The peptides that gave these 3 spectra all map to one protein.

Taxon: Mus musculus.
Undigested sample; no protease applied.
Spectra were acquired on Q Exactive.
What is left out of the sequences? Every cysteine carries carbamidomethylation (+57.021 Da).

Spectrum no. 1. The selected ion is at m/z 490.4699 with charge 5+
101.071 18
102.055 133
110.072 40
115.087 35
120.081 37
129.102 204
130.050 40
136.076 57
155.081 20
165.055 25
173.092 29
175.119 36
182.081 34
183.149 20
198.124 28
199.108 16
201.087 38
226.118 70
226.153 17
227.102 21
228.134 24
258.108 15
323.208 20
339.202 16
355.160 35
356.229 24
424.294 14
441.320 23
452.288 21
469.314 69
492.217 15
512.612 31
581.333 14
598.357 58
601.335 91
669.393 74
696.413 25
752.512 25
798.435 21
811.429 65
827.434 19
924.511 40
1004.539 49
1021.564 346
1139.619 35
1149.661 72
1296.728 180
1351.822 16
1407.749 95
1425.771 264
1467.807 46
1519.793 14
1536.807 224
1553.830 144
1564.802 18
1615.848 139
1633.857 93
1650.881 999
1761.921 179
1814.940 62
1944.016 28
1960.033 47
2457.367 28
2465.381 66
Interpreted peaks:
y1 175.12
y7 811.43
y8 924.51
y9 1021.56
y10 1149.66
y11 1296.73
y12 1425.77
y13 1553.83
y14 1650.88
b3 356.23
b4 469.31
b5 598.36
b6 669.39
b7 798.44
y9-NH3 1004.54
y12-H2O 1407.75
y13-NH3 1536.81
y14-NH3 1633.86
y15-H2O 1761.92
b3-NH3 339.20
b4-NH3 452.29
b4-H2O 2+ 226.15
b5-NH3 581.33
a4 441.32
int(TA-H2O) 155.08
int(TA) 173.09
int(PQ-CO) 198.12
int(EP-CO) 199.11
int(EA) 201.09
int(PQ) 226.12
int(EP) 227.10
int(IN) 228.13
int(QE) 258.11
int(EPQ) 355.16
immonium Q 101.07
immonium E 102.06
immonium H 110.07
immonium F 120.08
Putative peptide: KINLEAEPQEFKPIGTAHNRR
Certainty: 0.99

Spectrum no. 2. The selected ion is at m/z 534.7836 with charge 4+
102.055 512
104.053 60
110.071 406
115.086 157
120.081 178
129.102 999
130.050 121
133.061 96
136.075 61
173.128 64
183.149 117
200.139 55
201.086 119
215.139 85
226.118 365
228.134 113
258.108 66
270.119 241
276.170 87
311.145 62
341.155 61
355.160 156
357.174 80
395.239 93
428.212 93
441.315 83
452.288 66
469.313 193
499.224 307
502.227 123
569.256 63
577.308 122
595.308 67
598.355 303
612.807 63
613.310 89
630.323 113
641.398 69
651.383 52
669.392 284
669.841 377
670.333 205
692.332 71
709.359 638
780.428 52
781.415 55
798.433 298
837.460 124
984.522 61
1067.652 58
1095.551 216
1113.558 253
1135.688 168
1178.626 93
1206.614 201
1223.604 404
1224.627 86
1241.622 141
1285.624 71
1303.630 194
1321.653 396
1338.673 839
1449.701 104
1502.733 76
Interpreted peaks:
y1 133.06
y2 270.12
y3 341.16
y5 499.22
y7 709.36
y8 837.46
y9 984.52
y10 1113.56
y11 1241.62
y12 1338.67
y12 2+ 669.84
b4 469.31
b5 598.36
b6 669.39
b7 798.43
y7-NH3 692.33
y10-H2O 1095.55
y11-H2O 1223.60
y11-NH3 2+ 612.81
y12-NH3 1321.65
y13-H2O 1449.70
b4-NH3 452.29
b6-H2O 651.38
b7-H2O 780.43
b7-NH3 781.42
a4 441.32
a6 641.40
int(IN-CO) 200.14
int(EA) 201.09
int(PQ) 226.12
int(IN) 228.13
int(QE) 258.11
int(FK) 276.17
int(EPQ) 355.16
int(NLE) 357.17
int(NLEA) 428.21
int(PQEF) 502.23
int(PIGTAH) 577.31
int(PQEFK) 630.32
immonium E 102.06
immonium H 110.07
immonium F 120.08
y11-NH3 2+ M+1 613.31
Putative peptide: KINLEAEPQEFKPIGTAHN
Certainty: 0.99

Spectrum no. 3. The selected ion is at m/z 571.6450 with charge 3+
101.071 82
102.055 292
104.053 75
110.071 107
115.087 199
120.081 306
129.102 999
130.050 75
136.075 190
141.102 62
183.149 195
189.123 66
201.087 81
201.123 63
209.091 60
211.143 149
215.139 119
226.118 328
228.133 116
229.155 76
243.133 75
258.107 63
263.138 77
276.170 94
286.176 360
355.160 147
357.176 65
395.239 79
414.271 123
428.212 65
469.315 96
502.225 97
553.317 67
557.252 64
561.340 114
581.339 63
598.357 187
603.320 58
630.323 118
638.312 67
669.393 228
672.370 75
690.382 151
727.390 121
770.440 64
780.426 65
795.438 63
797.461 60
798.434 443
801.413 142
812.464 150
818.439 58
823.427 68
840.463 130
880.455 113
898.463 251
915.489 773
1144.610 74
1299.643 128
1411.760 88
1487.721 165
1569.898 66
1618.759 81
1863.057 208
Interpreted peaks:
y2 189.12
y3 286.18
y4 414.27
y5 561.34
y6 690.38
y7 818.44
y8 915.49
b4 469.32
b5 598.36
b6 669.39
b7 798.43
y6-H2O 672.37
y7-NH3 801.41
y8-NH3 898.46
b7-H2O 780.43
a7 770.44
int(EPQ) 355.16
int(NLE) 357.18
int(NLEA) 428.21
int(PQEF) 502.23
int(PQEFK) 630.32
immonium Q 101.07
immonium E 102.06
immonium F 120.08
Putative peptide: KINLEAEPQEFKPIG
Certainty: 0.99

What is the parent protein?
PDZ and LIM domain protein 3 (Pdlim3, O70209).

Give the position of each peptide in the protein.
KINLEAEPQEFKPIG (102-116), KINLEAEPQEFKPIGTAHN (102-120), KINLEAEPQEFKPIGTAHNRR (102-122).

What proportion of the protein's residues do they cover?
Of the 316 residues in the protein, the peptides cover 21, or 7%.